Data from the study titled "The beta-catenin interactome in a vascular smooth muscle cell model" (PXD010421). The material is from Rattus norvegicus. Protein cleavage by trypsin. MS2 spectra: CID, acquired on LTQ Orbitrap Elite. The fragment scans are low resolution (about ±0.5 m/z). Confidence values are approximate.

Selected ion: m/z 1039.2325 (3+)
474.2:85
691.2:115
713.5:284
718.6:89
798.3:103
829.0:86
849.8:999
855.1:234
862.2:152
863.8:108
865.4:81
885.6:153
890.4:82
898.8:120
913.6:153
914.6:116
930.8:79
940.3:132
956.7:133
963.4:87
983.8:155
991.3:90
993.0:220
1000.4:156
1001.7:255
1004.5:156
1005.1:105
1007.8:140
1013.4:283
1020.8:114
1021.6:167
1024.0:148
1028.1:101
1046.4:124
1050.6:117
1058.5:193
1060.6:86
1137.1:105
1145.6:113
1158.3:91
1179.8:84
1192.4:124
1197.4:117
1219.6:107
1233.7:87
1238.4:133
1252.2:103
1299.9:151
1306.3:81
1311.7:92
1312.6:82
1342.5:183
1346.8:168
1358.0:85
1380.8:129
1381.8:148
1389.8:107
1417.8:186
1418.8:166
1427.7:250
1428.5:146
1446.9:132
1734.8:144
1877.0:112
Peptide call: LVAAPLFELYDNAPGYGPIISSLPQLLSR picked at isotope +1 (prob. 45%) / something unlisted (prob. 55%)
Neutral mass: 3114.676 Da (M+1 peak)
Explained peaks:
ion	m/z
y6	713.5
y16^2	849.8
y8	913.6
y9	1000.4
b19^2	1001.7
b20^2	1058.5
b22^2	1145.6
b12	1346.8
y13 or y25^2	1380.8
a13	1389.8
b13	1417.8
b13 iso1	1418.8
b27^2	1427.7
b16	1734.8